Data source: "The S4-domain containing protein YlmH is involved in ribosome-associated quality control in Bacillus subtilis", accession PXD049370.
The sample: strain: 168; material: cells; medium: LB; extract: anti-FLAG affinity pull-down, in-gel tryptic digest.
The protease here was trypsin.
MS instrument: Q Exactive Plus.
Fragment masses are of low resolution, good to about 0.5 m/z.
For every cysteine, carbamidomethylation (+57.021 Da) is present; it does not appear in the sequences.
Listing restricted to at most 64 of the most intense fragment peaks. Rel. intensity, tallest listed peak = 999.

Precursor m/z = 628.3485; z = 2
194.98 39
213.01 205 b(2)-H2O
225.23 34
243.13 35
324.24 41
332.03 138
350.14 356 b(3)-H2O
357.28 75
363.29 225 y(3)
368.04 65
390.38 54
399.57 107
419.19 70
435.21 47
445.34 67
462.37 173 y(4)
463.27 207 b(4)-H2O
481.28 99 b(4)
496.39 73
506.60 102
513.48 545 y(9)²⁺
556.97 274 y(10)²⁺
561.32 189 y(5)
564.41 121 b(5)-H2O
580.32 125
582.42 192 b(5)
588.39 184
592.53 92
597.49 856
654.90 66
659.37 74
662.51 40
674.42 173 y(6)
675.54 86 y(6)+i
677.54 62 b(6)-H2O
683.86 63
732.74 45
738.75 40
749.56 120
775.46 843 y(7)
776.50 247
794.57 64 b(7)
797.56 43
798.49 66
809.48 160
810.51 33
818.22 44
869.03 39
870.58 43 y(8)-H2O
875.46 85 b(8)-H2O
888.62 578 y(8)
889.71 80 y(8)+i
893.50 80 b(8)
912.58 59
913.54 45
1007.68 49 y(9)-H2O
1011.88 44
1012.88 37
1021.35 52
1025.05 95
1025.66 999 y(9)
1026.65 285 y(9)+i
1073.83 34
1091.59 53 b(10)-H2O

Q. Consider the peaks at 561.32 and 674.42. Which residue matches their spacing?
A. Peak-to-peak difference 113.10; matches leucine or isoleucine (L/I), residue mass 113.08.

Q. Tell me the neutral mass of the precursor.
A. It comes to 1254.682 Da, via (m/z − 1.00728) × 2.

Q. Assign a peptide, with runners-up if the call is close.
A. (+42.01)-TSHITIVVSEK 85%; or another sequence or form 15%

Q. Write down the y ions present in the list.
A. y3, y4, y5, y6, y7, y8, y9 and y10.

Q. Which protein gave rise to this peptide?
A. Large ribosomal subunit protein uL22 (rplV, P42060), residues 100 to 110.

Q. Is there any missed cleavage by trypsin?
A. Missed cleavages: none.